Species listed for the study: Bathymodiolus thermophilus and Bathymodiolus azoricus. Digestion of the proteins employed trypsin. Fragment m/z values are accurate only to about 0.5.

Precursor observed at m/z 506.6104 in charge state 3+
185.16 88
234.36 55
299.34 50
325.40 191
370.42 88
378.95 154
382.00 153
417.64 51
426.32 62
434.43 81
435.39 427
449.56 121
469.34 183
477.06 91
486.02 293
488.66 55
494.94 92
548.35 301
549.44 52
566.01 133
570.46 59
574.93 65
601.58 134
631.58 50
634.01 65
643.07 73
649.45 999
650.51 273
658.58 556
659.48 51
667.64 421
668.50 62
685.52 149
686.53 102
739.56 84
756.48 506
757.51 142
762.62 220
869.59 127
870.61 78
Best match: ALNAVTDAITNSLSK (confidence 0.99)
PTMs: none | Chemical formula: C64H112N18O24 | Calculated monoisotopic mass: 1516.8097 Da | Matched intensity: 91% | Observed mass: 1516.809 Da
Peaks accounted for:
m/z 649.45: y(6)
m/z 658.58: y(13)-H2O²⁺
m/z 756.48: b(8)
m/z 435.39: b(9)²⁺
m/z 667.64: y(13)²⁺
m/z 548.35: y(5)
m/z 486.02: b(10)²⁺
m/z 650.51: y(6) M+1
m/z 762.62: y(7)
m/z 325.40: y(6)²⁺
m/z 469.34: b(5)
m/z 378.95: b(8)²⁺
m/z 382.00: y(7)²⁺
m/z 685.52: b(7)
m/z 757.51: b(8) M+1
m/z 601.58: y(12)-H2O²⁺
m/z 566.01: y(11)-H2O²⁺
m/z 869.59: b(9)
m/z 477.06: b(10)-H2O²⁺
m/z 185.16: b(2)
m/z 434.43: y(4)
m/z 870.61: b(9) M+1
m/z 643.07: b(13)²⁺
m/z 634.01: b(13)-H2O²⁺
m/z 574.93: y(11)²⁺
m/z 426.32: b(9)-H2O²⁺
m/z 570.46: b(6)
m/z 234.36: y(2)
m/z 549.44: y(5) M+1
m/z 417.64: y(8)²⁺
m/z 299.34: b(3)
m/z 631.58: y(6)-H2O